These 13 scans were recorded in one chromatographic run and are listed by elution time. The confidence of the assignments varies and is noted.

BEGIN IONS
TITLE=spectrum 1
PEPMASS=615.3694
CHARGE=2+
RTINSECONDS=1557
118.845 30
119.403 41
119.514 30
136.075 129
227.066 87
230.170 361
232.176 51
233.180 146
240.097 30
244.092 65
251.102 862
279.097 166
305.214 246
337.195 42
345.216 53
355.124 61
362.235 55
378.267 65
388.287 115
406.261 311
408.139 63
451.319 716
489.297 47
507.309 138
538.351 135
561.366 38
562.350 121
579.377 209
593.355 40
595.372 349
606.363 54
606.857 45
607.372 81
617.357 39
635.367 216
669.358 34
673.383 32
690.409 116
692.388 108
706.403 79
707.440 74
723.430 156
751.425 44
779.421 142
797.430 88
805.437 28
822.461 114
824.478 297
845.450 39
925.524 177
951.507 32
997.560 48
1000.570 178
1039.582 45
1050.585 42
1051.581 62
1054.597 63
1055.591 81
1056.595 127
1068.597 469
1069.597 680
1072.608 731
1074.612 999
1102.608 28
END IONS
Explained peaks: nothing assigned
Ranked matches: no reliable match

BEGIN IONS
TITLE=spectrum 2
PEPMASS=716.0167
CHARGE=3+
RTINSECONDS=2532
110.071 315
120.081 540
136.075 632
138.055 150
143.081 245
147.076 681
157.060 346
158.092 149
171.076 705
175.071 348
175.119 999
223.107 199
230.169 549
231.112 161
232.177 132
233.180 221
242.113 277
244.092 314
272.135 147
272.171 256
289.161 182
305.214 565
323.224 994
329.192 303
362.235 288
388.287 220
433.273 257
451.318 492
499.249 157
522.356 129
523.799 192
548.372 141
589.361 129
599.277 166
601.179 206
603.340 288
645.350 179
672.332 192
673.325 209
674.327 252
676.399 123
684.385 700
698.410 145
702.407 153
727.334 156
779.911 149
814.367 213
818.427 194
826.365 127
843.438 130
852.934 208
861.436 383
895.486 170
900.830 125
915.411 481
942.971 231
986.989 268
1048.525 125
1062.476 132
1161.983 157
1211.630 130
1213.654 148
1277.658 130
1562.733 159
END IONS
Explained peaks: nothing assigned
Ranked matches: no reliable match

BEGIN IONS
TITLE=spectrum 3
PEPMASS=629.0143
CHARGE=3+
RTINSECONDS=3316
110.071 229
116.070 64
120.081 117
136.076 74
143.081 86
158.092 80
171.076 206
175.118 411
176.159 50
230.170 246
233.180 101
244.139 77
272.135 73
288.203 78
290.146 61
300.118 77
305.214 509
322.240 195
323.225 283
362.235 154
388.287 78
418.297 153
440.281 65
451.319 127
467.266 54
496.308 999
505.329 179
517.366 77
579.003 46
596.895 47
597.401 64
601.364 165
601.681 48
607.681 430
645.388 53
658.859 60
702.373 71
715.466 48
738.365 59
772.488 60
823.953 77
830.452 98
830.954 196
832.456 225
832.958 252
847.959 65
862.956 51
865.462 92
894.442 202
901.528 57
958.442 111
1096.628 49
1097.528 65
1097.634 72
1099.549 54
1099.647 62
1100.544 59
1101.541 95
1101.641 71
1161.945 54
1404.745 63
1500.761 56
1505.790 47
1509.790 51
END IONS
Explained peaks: nothing assigned
Ranked matches: unknown

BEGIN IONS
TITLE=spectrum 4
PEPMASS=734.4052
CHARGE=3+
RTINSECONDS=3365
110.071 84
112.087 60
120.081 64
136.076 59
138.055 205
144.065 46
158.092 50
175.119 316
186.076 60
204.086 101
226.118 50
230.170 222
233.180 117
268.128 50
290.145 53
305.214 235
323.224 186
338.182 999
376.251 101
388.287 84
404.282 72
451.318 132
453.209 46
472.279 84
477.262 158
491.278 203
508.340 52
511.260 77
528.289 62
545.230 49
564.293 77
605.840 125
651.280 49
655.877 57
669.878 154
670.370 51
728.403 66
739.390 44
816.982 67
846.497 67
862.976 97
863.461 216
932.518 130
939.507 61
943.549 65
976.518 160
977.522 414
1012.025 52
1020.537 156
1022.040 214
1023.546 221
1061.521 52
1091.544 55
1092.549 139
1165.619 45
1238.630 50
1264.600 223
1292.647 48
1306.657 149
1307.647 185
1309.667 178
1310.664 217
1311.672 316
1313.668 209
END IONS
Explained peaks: nothing assigned
Ranked matches: no peptide assigned

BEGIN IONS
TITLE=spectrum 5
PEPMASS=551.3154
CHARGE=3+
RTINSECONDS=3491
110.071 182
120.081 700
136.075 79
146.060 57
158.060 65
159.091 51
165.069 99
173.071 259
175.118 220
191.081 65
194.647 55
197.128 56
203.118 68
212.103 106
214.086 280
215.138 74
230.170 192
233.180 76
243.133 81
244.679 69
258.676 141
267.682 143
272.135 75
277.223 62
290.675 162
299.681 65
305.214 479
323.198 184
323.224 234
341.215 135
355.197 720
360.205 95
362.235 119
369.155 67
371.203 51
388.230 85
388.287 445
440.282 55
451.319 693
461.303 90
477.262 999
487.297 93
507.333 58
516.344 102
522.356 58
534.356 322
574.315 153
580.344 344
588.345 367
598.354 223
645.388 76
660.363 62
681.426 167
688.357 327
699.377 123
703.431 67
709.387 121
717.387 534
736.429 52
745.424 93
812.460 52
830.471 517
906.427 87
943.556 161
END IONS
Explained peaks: nothing assigned
Ranked matches: unassigned

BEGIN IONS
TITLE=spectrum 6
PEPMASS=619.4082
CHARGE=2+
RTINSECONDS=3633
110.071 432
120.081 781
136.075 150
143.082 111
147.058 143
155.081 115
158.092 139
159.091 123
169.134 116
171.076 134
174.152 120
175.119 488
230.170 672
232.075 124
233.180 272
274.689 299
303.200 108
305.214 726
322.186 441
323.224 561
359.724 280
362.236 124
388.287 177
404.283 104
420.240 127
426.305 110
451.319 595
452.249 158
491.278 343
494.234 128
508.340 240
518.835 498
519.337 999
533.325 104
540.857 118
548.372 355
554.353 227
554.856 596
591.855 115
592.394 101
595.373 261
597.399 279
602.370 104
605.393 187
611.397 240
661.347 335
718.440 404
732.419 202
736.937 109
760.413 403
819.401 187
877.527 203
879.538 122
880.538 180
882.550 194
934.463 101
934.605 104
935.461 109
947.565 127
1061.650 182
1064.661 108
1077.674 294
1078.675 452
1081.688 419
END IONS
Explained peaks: nothing assigned
Ranked matches: no peptide assigned

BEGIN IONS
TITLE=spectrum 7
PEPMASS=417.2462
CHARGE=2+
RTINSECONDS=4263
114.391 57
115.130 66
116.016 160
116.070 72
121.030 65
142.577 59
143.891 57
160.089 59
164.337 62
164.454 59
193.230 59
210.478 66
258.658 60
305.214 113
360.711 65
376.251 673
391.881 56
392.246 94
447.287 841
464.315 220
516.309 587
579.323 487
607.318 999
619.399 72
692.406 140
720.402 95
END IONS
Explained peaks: nothing assigned
Ranked matches: unidentified

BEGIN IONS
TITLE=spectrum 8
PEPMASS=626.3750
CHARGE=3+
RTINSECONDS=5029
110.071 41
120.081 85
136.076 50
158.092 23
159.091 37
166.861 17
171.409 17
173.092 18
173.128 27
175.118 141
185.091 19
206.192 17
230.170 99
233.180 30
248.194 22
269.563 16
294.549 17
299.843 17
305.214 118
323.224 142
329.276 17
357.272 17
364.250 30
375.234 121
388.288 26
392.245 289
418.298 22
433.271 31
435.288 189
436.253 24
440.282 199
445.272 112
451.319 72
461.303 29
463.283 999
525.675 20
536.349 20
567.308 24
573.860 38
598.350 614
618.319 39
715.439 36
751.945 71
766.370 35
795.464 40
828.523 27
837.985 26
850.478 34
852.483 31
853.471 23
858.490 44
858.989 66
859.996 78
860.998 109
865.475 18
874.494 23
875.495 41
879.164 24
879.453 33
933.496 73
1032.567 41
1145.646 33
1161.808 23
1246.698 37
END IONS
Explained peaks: 175.118 is y1 +R | 375.234 is y3 +SI | 618.319 is y5 +QD | 933.496 is y8 +TTL | 1032.567 is y9 +V | 1145.646 is y10 +I | 1246.698 is y11 +T | 573.860 is b8 2+ | 751.945 is b11 2+ +LQD | 795.464 is b12 2+ +S | 158.092 is y1-NH3 | 715.439 is b4-NH3 | 828.523 is b5-NH3 | 305.214 is whole tag
Ranked matches:
1. (tmtpro)-GLRTIVTTLQDSIR - very likely, 90%
Precursor error: -1.9 ppm; Order taken from the database: G1-R3, Q10-D11

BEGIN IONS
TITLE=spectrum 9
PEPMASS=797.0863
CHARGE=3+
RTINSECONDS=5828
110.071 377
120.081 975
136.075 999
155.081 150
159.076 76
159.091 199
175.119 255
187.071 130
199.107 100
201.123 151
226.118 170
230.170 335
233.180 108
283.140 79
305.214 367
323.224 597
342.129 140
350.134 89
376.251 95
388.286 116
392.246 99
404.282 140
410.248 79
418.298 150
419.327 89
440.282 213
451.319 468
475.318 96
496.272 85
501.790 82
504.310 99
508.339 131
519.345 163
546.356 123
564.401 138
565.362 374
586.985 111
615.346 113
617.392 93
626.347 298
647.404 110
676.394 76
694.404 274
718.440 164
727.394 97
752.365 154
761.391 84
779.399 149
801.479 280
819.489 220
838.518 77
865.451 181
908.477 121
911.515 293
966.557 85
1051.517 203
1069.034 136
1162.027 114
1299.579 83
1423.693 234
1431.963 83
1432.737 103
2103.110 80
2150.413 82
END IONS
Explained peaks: 175.119 is y1 +R | 752.365 is y6 | 865.451 is y7 +L | 1051.517 is y9 +GE | 1423.693 is y13 | 519.345 is b2 +(tmtpro)-TL | 647.404 is b3 +Q | 718.440 is b4 +A | 819.489 is b5 +T | 966.557 is b6 +F | 801.479 is b5-H2O | 226.118 is internal PGA | 120.081 is immonium F | 136.075 is immonium Y | 305.214 is whole tag
Ranked matches:
1. (tmtpro)-TLQATFPGAFGELYTQNAR - very likely, 95%
Precursor error: -1.2 ppm; Order taken from the database: T1-L2, P7-F10, G11-E12, Y14-A18

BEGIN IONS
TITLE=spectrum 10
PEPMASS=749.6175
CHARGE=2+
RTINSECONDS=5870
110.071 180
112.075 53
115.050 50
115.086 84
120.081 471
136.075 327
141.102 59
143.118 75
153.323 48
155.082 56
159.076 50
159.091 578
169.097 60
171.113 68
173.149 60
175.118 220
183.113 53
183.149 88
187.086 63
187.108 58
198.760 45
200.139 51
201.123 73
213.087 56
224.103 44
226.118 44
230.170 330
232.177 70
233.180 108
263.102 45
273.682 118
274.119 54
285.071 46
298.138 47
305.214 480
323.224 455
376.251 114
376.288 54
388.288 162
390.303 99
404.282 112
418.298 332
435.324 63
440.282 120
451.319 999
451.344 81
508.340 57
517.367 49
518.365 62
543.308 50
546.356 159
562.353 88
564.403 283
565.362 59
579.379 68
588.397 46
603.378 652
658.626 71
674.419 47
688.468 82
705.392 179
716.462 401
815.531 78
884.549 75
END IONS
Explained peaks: nothing assigned
Ranked matches: no reliable match

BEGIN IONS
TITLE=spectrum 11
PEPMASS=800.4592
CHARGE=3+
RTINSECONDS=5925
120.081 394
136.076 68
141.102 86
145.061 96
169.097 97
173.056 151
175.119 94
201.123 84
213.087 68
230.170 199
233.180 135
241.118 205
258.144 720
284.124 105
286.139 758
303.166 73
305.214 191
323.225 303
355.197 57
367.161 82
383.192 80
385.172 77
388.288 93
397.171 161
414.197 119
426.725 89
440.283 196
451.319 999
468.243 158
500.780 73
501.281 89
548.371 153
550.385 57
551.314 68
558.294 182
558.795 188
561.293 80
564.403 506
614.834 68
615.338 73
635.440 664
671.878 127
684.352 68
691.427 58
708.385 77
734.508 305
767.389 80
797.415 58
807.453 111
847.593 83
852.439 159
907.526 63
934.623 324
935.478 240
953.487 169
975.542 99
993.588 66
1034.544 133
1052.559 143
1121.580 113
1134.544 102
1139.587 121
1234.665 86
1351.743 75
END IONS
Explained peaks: nothing assigned
Ranked matches: unknown

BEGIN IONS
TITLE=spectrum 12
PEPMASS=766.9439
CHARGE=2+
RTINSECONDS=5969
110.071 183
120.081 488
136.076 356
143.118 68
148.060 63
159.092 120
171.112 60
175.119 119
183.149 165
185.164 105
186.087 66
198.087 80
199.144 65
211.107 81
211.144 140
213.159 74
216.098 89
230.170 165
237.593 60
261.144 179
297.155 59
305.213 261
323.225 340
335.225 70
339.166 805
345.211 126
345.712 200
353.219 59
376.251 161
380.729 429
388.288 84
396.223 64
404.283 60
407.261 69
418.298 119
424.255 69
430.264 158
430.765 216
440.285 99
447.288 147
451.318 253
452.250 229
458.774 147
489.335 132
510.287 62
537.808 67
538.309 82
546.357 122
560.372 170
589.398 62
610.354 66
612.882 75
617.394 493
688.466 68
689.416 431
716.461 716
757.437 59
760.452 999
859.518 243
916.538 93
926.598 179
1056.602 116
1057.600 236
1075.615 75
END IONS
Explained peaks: 148.060 is y1 +E | 261.144 is y2 +L | 376.251 is b1 +(tmtpro)-A | 447.288 is b2 +A | 560.372 is b3 +L | 689.416 is b4 +E | 760.452 is b5 +A | 859.518 is b6 +V | 916.538 is b7 +G | 1056.602 is b9-H2O | 198.087 is internal GGT-H2O | 216.098 is internal GGT | 305.213 is whole tag
Ranked matches:
1. (tmtpro)-AALEAVGGTVVLE - near certain, 98%
Precursor error: -3.2 ppm; Order taken from the database: G8-V11

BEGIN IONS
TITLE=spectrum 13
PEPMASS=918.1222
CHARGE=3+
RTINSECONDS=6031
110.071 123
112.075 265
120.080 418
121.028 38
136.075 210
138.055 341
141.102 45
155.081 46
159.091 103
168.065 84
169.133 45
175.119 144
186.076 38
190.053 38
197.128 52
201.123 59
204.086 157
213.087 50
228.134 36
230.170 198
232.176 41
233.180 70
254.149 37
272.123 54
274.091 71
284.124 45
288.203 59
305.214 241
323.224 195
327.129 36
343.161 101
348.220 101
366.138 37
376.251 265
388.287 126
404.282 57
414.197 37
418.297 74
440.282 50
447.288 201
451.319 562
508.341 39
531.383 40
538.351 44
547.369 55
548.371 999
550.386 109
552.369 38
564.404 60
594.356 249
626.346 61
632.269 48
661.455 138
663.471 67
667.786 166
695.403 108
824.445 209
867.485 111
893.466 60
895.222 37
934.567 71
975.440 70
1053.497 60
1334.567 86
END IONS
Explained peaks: nothing assigned
Ranked matches: unassigned

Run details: Sample: Homo sapiens. Cleavage enzyme: trypsin. Instrument: Orbitrap Exploris 480, HCD.